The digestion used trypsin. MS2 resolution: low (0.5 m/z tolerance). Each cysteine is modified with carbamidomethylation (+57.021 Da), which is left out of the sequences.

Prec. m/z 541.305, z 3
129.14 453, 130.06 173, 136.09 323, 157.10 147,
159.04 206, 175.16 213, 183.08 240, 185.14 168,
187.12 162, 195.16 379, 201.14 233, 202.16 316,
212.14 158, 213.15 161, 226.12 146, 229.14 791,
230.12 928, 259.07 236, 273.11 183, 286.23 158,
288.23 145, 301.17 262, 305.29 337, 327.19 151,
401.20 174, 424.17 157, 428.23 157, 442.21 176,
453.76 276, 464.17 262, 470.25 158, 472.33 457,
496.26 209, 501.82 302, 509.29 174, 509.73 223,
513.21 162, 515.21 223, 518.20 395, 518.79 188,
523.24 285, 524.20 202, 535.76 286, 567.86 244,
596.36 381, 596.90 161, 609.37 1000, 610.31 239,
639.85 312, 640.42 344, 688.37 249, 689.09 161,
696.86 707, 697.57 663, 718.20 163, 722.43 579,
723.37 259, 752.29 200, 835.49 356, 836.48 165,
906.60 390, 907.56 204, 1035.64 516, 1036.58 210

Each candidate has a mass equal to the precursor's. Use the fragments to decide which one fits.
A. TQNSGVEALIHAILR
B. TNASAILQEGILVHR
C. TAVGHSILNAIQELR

Answer: A
b and y ions that find a matching peak: 18 for A, 2 for B and 4 for C.

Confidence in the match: confident, 99%
Identified fragments: [(175.16, "y1"), (288.23, "y2"), (401.20, "y3"), (201.14, "y3(2+)"), (472.33, "y4"), (609.37, "y5"), (305.29, "y5(2+)"), (722.43, "y6"), (835.49, "y7"), (906.60, "y8"), (453.76, "y8(2+)"), (1035.64, "y9"), (518.20, "y9(2+)"), (567.86, "y10(2+)"), (596.36, "y11(2+)"), (639.85, "y12(2+)"), (696.86, "y13(2+)"), (230.12, "b2"), (157.10, "y1-18"), (212.14, "b2-18"), (470.25, "b5-18"), (202.16, "a2"), (610.31, "y5 iso1"), (723.37, "y6 iso1"), (836.48, "y7 iso1"), (907.56, "y8 iso1"), (1036.58, "y9 iso1")]